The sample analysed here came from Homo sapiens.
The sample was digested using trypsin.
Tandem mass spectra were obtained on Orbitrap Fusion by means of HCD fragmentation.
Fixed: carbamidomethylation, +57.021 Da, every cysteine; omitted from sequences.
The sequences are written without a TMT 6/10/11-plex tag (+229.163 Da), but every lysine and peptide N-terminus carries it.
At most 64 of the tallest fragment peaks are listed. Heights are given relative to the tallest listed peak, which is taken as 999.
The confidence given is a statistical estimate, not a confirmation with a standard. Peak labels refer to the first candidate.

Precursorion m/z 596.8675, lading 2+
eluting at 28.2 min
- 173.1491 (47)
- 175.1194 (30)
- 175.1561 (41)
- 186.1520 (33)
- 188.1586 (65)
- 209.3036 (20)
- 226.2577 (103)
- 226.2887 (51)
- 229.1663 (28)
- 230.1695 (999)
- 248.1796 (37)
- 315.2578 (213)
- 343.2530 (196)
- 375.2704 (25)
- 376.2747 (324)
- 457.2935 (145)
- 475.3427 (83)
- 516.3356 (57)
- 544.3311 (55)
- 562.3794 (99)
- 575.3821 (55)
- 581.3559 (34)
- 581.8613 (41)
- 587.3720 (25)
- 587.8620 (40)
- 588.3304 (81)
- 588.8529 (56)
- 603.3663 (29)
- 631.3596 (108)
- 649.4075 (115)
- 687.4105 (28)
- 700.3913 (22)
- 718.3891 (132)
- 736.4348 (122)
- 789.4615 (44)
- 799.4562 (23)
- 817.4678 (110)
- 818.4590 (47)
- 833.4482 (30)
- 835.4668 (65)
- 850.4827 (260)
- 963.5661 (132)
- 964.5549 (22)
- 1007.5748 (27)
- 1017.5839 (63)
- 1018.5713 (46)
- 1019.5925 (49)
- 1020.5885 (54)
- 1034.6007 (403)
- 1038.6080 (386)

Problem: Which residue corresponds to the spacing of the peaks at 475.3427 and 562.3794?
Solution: The distance between the peaks is 87.0367, which fits the residue mass of serine (S), 87.0320.

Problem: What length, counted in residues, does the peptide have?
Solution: Number of residues: 7.

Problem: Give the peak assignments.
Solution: 376.2747 y1 +K | 475.3427 y2 +V | 562.3794 y3 +S | 649.4075 y4 +S | 736.4348 y5 +S | 850.4827 y6 +N | 343.2530 b1 +I | 457.2935 b2 +N | 544.3311 b3 +S | 631.3596 b4 +S | 718.3891 b5 +S | 817.4678 b6 +V | 833.4482 y6-NH3 | 700.3913 b5-H2O | 799.4562 b6-H2O | 315.2578 a1 | 516.3356 a3 | 603.3663 a4 | 789.4615 a6 | 587.8620 parent-H2O²⁺ | 230.1695 tag ion

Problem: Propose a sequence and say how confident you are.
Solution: INSSSVK
Certainty: almost certain, 99%

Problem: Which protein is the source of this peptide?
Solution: Anillin (ANLN, Q9NQW6), residues 248 to 254.